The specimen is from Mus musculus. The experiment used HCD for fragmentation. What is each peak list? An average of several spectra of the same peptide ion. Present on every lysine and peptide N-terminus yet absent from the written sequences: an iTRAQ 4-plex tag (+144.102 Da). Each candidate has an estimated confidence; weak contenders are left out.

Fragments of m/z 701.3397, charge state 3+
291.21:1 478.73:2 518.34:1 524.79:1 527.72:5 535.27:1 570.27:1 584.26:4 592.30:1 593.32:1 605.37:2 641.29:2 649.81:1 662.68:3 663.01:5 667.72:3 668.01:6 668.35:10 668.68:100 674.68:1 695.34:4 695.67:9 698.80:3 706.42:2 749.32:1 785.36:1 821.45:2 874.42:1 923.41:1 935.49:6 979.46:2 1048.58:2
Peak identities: {"291.21": "y(1)", "478.73": "b(7)-H3PO4^2", "518.34": "y(3)", "524.79": "y(8)^2", "527.72": "b(7)^2", "535.27": "b(8)-H3PO4^2", "584.26": "b(8)^2", "592.30": "b(9)-H3PO4^2", "593.32": "y(9)^2", "605.37": "y(4)", "641.29": "b(9)^2", "649.81": "b(10)-H3PO4^2", "668.68": "precursor-H3PO4^3", "695.34": "precursor-H2O^3", "695.67": "precursor-NH3^3", "698.80": "b(10)^2", "706.42": "y(5)", "749.32": "b(11)^2", "821.45": "y(6)", "935.49": "y(7)", "1048.58": "y(8)"}
Best candidate: LFESS(ph)EHINDTSNLK, probability 0.55; else LFES(ph)SEHINDTSNLK, probability 0.45
These differ only in where the modification sits.
Organism: Mus musculus